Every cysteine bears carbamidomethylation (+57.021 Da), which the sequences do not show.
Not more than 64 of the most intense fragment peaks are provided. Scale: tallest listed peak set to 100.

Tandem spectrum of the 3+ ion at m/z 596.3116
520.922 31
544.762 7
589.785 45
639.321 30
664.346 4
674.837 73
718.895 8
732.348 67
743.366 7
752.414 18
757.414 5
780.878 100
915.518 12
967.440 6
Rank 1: LLPDAVGTTCGERLER (very likely)
Elemental formula: C74H127N23O26S; Mass error: +4.8 ppm; Share of listed intensity explained: 84%; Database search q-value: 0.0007; Precursor neutral mass: 1785.913 Da
Ion assignments: 520.922 is y14^3+, 589.785 is y10^2+, 639.321 is y11^2+, 674.837 is y12^2+, 732.348 is y13^2+, 780.878 is y14^2+

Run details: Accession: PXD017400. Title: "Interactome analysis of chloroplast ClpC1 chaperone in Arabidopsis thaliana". Taxonomy: Arabidopsis thaliana. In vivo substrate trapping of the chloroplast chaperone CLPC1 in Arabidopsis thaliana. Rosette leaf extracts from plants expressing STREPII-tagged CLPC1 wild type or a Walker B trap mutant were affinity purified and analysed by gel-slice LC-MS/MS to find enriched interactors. Sample details: material: rosette leaf, StrepTactin affinity eluate. Protease: trypsin. Measured on Q Exactive.